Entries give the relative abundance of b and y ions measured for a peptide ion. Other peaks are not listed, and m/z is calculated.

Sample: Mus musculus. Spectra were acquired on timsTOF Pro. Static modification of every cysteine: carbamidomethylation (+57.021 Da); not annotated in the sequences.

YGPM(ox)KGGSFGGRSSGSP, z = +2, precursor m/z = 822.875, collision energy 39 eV
465.180 100 b4
593.275 71 b5
647.311 64 y7
704.332 27 y8
851.401 74 y9
998.440 10 b10
1052.476 64 y12

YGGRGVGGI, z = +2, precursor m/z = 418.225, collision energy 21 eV
491.236 19 b5
558.336 30 y6
590.305 17 b6
615.357 27 y7
647.326 20 b7
672.379 100 y8
704.347 24 b8

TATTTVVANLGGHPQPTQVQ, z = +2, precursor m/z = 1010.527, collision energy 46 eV
374.203 54 y3
476.235 83 b5
572.304 60 y5
575.304 50 b6
674.372 34 b7
797.415 53 y7
972.536 30 b10
991.496 100 y9
1048.517 38 y10

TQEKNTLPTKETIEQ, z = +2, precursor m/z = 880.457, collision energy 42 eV
359.156 71 b3
487.251 70 b4
490.251 88 y4
601.294 22 b5
619.293 44 y5
702.342 46 b6
747.388 70 y6
815.426 91 b7
912.479 51 b8
945.489 100 y8
1058.573 10 y9